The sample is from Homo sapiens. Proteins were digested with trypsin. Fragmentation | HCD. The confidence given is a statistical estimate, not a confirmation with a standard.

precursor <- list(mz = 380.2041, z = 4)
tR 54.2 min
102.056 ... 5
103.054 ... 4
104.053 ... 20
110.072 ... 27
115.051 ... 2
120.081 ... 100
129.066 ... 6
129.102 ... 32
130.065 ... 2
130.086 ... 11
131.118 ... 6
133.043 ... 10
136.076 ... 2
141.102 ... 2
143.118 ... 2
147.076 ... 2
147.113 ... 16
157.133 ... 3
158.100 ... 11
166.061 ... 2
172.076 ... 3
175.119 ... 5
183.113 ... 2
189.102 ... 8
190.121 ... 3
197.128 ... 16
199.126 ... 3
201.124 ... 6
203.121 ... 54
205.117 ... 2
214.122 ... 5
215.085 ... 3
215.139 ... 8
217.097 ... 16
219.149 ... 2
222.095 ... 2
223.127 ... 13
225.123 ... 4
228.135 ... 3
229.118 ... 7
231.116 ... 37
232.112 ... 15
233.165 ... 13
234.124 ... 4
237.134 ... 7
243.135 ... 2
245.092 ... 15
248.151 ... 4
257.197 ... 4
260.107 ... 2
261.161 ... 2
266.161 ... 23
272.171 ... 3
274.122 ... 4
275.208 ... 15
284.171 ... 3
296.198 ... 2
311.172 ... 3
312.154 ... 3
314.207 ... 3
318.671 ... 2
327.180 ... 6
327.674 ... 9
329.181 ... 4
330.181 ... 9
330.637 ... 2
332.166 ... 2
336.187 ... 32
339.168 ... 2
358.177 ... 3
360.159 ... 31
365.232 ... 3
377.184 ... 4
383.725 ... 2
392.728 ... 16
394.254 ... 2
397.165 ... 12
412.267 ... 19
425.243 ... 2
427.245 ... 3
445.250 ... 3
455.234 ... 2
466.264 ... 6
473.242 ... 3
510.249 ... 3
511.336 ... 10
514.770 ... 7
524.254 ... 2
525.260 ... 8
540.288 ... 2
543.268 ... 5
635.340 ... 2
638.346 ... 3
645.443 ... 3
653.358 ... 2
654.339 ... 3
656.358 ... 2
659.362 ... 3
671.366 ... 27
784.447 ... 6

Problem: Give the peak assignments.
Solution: y1+ +K = 147.113 | y2+ +K = 275.208 | y3+ +H = 412.267 | y4+ +V = 511.336 | y5+ +C[+57.0215] = 671.366 | y5++ = 336.187 | y6+ +L = 784.447 | y6++ = 392.728 | y7++ +F = 466.264 | b2+ +MV = 231.116 | b3+ +E = 360.159 | b4+ +I = 473.242 | y1-H2O+ = 129.102 | y1-NH3+ = 130.086 | y2-H2O+ = 257.197 | y3-H2O+ = 394.254 | y5-NH3+ = 654.339 | y5-NH3++ = 327.674 | y8-NH3++ = 514.770 | y10-H2O++ = 635.340 | b4-H2O+ = 455.234 | a2+ = 203.121 | a3+ = 332.166 | a4+ = 445.250 | int(VE-CO) = 201.124 | int(EI-CO) = 215.139 | int(EI-H2O) = 225.123 | int(IN) = 228.135 | int(VE) = 229.118 | int(C[+57.0215]V-CO) = 232.112 | int(FL-CO) = 233.165 | int(VH) = 237.134 | int(EI) = 243.135 | int(C[+57.0215]V) = 260.107 | int(FL) = 261.161 | int(HK) = 266.161 | int(LC[+57.0215]) = 274.122 | int(VHK) = 365.232 | int(C[+57.0215]VH) = 397.165 | int(LC[+57.0215]VH) = 510.249 | int(C[+57.0215]VHK) = 525.260 | immonium E = 102.056 | immonium M = 104.053 | immonium H = 110.072 | immonium F = 120.081 | immonium C(cam) = 133.043

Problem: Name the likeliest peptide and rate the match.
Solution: MVEINFLC[+57.0215]VHKK (prob. 99%)

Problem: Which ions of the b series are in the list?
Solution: b2, b3 and b4.

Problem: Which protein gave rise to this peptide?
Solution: Glycylpeptide N-tetradecanoyltransferase 1 (NMT1, P30419), residues 242 to 253; the same sequence is also encoded elsewhere (other genes: 1).

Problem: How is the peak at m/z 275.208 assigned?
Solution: The peak at m/z 275.208 is assigned to y2+, which represents the last 2 residues (KK), charge 1+.

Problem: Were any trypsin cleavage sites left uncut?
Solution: 1, namely after K11.